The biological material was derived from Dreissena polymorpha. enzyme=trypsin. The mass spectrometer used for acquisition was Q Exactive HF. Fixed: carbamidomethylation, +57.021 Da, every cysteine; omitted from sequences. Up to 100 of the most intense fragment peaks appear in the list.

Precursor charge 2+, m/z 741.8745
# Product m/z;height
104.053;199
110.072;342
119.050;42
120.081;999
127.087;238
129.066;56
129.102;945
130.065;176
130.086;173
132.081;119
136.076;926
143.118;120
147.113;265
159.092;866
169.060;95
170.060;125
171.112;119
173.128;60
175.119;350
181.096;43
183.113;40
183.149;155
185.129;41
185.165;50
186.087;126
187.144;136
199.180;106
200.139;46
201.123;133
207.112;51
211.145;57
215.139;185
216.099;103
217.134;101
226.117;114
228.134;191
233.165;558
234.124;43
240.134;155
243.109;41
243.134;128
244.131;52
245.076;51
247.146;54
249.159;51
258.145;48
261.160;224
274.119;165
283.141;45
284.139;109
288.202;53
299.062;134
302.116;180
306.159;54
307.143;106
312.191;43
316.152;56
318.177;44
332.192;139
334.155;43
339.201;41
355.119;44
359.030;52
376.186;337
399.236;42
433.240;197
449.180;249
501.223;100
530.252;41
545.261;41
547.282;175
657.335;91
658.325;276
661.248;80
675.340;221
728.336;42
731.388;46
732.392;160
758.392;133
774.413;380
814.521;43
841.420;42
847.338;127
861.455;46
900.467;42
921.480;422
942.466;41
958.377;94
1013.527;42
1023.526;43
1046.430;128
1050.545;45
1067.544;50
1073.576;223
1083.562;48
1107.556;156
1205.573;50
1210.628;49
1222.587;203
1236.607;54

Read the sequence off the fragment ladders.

The precursor at m/z 741.8745, charge 2+, has a neutral mass of 1481.734 Da.

The y series is read from the C-terminus and starts from water plus a proton (19.018):
y1 147.113: +128.095 = K
y3 332.192: +185.079 = perhaps A + N, or G + Q (order unknown)
y4 433.240: +101.048 = T
y5 547.282: +114.042 = N
y6 675.340: +128.058 = Q
y7 774.413: +99.073 = V
y8 921.480: +147.067 = F
y9 1107.556: +186.076 = W
y10 1222.587: +115.031 = D
Last y ion to MH+: 260.15 = perhaps F + L/I (order unknown)

From a start of one proton (1.007), the b ions read from the N-terminal end:
b2 261.160: +260.153 = perhaps F + L/I (order unknown)
b3 376.186: +115.026 = D

Result: (260.153 Da)DWFVQNT(185.079 Da)K, incomplete where a mass is shown.

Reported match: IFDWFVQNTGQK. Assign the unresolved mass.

260.153: IF, 260.152 by calculation
185.079: GQ, 185.080 by calculation
The peptide's calculated mass is 1481.730 Da.

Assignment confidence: 0.99
Ions assigned: 147.113 y1; 332.192 y3; 433.240 y4; 547.282 y5; 675.340 y6; 774.413 y7; 921.480 y8; 1107.556 y9; 1222.587 y10; 261.160 b2; 376.186 b3; 129.102 y1-H2O; 130.086 y1-NH3; 258.145 y2-NH3; 530.252 y5-NH3; 657.335 y6-H2O; 233.165 a2; 449.180 internal FDW; 120.081 imm(F); 159.092 imm(W)